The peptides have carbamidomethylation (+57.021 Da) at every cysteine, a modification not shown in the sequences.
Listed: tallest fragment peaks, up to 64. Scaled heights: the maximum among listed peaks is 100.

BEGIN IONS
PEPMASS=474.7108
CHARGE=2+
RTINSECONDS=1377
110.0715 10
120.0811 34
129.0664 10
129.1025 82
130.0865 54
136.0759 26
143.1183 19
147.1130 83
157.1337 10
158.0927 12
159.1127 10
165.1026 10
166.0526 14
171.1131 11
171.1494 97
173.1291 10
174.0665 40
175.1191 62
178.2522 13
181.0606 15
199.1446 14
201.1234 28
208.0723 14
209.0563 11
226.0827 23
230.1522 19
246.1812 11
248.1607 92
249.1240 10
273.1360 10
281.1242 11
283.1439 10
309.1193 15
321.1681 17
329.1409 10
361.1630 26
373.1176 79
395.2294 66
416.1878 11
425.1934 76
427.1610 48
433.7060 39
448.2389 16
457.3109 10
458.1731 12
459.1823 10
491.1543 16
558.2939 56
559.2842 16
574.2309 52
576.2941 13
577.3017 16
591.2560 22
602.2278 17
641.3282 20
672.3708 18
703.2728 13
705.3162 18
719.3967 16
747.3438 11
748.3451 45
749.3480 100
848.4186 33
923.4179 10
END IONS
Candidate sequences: {"ENM[Oxidation]YFTK": "firm"}
Mods: oxidation on M3 | Formula: C42H61N9O14S | Calculated mass: 947.4059 Da | Error: +1.2 ppm | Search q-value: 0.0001 | Neutral mass: 947.407 Da | Order not fixed by the main ion series: E1-M3
Ions assigned:
- 248.1607: y2
- 147.1130: y1
- 129.1025: y1-H2O
- 373.1176: b3-H2O
- 395.2294: y3
- 558.2939: y4
- 130.0865: y1-NH3
- 120.0811: F immonium
- 136.0759: Y immonium
- 226.0827: b2-H2O
- 641.3282: y5-CH4SO
- 230.1522: y2-H2O
- 458.1731: int M[Oxidation]YF

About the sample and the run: The material is from Moorella thermoacetica ATCC 39073. Recorded for this sample: strain: ATCC 39073. The digestion used trypsin. MS instrument: Orbitrap Fusion Lumos | fragmentation: HCD.